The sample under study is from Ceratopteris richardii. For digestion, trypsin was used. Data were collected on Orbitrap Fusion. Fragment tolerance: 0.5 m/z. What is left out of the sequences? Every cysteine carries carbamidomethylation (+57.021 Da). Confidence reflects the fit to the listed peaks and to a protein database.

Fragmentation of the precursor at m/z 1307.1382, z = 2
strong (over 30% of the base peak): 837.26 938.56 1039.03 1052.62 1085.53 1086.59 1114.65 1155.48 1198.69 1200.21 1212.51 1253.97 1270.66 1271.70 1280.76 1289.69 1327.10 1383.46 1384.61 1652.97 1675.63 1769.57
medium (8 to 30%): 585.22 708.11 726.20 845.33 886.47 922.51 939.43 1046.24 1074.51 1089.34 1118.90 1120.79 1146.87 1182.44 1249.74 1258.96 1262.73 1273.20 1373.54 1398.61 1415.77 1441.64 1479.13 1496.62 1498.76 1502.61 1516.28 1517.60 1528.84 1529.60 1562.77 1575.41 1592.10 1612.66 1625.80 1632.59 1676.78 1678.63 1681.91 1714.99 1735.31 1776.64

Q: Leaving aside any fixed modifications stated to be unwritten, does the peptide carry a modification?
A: No modification to report.

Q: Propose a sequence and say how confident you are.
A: DLASSEELSGQLGQLFTEEQIYR
Estimated probability: 99%
Lower-ranked matches: none found

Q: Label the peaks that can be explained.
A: 837.26 -> y6+; 938.56 -> y7+; 1085.53 -> y8+; 1198.69 -> y9+; 1383.46 -> y11+; 1496.62 -> y12+; 1681.91 -> y14+; 1249.74 -> y22++; 845.33 -> b8+; 1415.77 -> b14+; 1528.84 -> b15+; 1675.63 -> b16+; 585.22 -> b6-H2O+; 1212.51 -> b12-H2O+; 1398.61 -> b14-NH3+; 939.43 -> y7+ isotope; 1384.61 -> y11+ isotope; 1676.78 -> b16+ isotope